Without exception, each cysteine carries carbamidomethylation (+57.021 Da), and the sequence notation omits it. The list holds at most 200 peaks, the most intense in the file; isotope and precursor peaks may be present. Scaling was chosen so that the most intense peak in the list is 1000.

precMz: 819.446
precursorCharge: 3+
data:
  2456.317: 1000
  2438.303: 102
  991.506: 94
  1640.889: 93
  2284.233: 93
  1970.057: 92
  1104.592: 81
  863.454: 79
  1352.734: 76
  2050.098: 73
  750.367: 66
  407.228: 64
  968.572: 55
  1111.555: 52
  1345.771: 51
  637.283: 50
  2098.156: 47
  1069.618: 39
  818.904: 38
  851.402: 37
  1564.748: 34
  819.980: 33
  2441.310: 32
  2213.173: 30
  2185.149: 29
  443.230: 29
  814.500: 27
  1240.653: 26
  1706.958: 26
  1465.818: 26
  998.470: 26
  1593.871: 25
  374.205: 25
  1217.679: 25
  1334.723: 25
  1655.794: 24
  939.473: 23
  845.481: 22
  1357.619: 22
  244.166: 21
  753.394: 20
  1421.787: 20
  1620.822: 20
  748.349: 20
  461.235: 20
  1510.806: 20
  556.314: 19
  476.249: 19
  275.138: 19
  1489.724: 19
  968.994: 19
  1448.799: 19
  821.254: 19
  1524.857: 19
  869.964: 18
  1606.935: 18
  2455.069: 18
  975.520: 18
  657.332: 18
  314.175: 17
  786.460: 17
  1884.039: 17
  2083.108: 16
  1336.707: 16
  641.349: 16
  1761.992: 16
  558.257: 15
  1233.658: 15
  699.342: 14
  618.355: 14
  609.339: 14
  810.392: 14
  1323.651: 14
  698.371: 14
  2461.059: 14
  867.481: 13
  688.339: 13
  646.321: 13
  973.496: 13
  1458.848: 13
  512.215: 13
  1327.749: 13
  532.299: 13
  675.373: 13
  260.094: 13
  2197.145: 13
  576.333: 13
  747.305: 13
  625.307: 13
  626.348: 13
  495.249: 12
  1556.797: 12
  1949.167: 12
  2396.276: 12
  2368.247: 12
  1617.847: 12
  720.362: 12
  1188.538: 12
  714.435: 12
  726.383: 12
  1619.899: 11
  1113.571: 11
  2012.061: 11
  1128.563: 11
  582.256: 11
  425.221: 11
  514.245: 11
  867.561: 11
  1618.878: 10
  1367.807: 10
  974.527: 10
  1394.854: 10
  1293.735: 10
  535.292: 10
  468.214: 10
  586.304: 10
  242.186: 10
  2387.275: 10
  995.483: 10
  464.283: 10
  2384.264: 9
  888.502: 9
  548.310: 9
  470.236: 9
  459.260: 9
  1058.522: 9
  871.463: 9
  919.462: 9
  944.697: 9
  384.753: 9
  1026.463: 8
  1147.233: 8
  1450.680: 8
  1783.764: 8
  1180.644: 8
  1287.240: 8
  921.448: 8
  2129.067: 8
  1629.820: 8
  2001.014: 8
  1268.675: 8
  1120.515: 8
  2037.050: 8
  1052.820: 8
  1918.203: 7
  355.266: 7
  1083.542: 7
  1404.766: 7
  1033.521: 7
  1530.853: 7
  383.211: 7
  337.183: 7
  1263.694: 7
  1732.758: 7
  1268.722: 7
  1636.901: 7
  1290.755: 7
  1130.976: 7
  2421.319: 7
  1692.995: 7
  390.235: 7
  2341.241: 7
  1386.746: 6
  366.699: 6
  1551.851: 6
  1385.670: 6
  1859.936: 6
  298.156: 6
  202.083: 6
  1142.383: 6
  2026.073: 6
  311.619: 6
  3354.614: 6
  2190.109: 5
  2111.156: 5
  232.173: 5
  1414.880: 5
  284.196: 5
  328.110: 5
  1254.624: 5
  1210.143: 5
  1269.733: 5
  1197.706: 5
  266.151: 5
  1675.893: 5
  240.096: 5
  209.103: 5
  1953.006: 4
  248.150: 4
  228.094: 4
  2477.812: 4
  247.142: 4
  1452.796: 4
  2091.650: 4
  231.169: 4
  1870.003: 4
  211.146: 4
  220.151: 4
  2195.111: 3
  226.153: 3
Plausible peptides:
1. ATWKSNYFLKIIQLLDDYPK: high
Calculated monoisotopic mass: 2455.3151 Da | Backbone bonds with an ion: 15 of 19 | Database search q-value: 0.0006 | From protein: Large ribosomal subunit protein uL10 (Rplp0, P14869) | Taxon: Mus musculus | Observed mass: 2455.316 Da | Order not fixed by the main ion series: A1-T2, S5-N6, P19-K20
Peak labels: 2456.317 precursor | 991.506 y8 | 2284.233 y18 | 1970.057 y16 | 1104.592 y9 | 863.454 y7 | 1352.734 b11 | 2050.098 b17 | 750.367 y6 | 407.228 y3 | 1111.555 b9 | 1345.771 y11 | 637.283 y5 | 2098.156 y17 | 851.402 b7 | 2213.173 b18 | 1706.958 b14 | 1465.818 b12 | 998.470 b8 | 1593.871 b13 | 1217.679 y10 | 1334.723 b11-H2O | 244.166 y2 | 1448.799 b12-NH3 | 609.339 y10^2 | 688.339 b6 | 973.496 y8-H2O | 1458.848 y12 | 512.215 SNYF internal | 1327.749 y11-H2O | 2368.247 y19-NH3 | 470.236 b4-NH3 | 226.153 y2-H2O

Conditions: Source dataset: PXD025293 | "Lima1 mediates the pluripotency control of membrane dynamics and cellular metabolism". Origin (species): Mus musculus. The sample: treatment: proximity-dependent biotinylation of Lima1 interactors; extract: anti-biotin antibody enrichment of biotinylated peptides. Digestion protease: trypsin. Spectrometer: timsTOF Pro. The software merged each recognised isotope cluster into one peak at charge 1.